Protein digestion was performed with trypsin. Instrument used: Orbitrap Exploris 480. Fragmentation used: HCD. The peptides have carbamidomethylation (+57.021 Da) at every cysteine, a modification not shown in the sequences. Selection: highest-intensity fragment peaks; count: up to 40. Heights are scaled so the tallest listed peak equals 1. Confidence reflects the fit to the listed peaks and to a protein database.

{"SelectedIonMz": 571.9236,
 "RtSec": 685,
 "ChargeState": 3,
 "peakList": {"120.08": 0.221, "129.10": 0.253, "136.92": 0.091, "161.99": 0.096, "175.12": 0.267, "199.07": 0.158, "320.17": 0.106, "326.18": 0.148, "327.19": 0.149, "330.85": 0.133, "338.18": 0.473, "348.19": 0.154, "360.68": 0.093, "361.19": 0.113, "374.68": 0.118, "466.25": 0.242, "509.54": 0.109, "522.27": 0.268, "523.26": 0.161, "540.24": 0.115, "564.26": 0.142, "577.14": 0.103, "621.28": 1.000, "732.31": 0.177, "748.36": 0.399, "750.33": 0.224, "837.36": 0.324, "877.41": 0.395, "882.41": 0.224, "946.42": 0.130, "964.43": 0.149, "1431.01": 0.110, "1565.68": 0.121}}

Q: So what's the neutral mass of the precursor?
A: 1712.749 Da; that is (m/z − 1.00728) times 3.

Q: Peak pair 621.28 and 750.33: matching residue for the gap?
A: A difference of 129.05 is observed; it matches glutamate (E), residue mass 129.04.

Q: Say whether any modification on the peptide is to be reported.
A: Nope.

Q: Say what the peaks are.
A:
348.19: y3
564.26: y5
621.28: y6
750.33: y7
837.36: y8
338.18: b3
522.27: b5
748.36: b7
374.68: b7++
877.41: b8
964.43: b9
129.10: y1-H2O
732.31: y7-H2O
320.17: b3-H2O
946.42: b9-H2O

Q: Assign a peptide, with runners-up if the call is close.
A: SLHPSPEESEGTDSNK, very strong, 99%

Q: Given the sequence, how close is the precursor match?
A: The m/z calculates to 571.9236, so the error is 0.0 ppm.

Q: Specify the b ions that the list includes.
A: b3, b5, b7, b8 and b9.

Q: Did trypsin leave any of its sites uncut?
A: No, none.